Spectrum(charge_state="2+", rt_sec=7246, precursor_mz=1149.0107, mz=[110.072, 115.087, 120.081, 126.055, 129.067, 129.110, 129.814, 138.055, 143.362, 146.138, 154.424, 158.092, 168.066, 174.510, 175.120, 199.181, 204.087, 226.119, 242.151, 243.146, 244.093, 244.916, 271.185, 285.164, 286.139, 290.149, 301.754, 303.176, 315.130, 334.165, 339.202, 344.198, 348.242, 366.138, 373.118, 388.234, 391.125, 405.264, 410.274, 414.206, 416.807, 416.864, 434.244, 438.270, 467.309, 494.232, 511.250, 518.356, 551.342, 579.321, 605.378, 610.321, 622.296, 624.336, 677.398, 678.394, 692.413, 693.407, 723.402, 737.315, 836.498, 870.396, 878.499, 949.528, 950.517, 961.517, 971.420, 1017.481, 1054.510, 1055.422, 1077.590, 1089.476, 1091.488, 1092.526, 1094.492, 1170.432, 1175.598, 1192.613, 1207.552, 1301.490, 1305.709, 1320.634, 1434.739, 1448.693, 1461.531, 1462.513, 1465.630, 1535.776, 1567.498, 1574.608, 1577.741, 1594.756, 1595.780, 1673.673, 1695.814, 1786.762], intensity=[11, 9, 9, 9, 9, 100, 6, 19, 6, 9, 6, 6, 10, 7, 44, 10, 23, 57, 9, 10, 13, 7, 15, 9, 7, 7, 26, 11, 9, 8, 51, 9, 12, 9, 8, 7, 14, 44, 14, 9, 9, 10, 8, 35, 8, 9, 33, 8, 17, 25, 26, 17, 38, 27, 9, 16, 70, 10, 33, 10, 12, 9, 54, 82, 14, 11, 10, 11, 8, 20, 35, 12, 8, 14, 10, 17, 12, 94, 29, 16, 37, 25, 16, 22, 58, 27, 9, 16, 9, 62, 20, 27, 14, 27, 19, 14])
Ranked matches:
1) IGDPQLVIC(cam)MDC(cam)SADTMTNR: 0.99
Elemental formula: C91H153N27O34S4
Theoretical neutral mass: 2295.9956 Da
Error: +4.9 ppm
Share of listed intensity explained: 27%
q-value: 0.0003
From protein: Adenylate kinase isoenzyme 5 (AK5, Q9Y6K8)
Organism: Homo sapiens
Neutral mass: 2296.007 Da
Interpreted peaks:
1574.608 y13
1461.531 y12
339.202 PQL internal
175.120 y1
622.296 y5
438.270 PQLV internal
511.250 b5
723.402 b7
624.336 b6
1673.673 y14
1055.422 y9
1170.432 y10
1301.490 y11
1786.762 y15
836.498 b8
737.315 y6
494.232 b5-NH3
286.139 b3
158.092 y1-NH3

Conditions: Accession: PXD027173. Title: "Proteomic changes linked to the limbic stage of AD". Sample species: Homo sapiens. Conditions of this sample: material: brain tissue, entorhinal cortex; clinical group: Alzheimer's disease (Braak stage III-IV); extract: NAS-d3 chemical acetylation, unenriched peptides (global proteome and acetylome). Digest: trypsin. The fragmentation method was HCD, and the measurements were made on Q Exactive HF.